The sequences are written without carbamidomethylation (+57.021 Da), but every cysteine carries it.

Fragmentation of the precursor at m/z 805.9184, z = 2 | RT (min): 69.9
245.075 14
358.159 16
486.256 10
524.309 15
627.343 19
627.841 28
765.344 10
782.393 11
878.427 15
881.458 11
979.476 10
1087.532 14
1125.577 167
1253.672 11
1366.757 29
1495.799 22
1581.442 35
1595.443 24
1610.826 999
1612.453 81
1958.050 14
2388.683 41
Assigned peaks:
- 245.075: b2
- 358.159: b3
- 486.256: b4
- 524.309: y4
- 627.343: y10 2+
- 627.841: y10 2+ iso1
- 765.344: internal PFVEEY
- 782.393: y6
- 881.458: y7
- 1087.532: b9
- 1125.577: y9
- 1253.672: y10
- 1366.757: y11
- 1495.799: y12
- 1610.826: precursor
Candidate: DELKPFVEEYLTK
Confidence in the match: firm
Modifications: none
Chemical formula: C75H115N15O24
Calculated monoisotopic mass: 1609.8239 Da
Error: -1.1 ppm
Backbone bonds with an ion: 7 of 12
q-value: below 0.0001
Precursor neutral mass: 1609.822 Da
Stretches of unproven order: P5-F6, Y10-K13

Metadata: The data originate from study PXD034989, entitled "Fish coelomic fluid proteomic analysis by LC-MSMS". Protein digestion was performed with trypsin. Acquired on timsTOF Pro.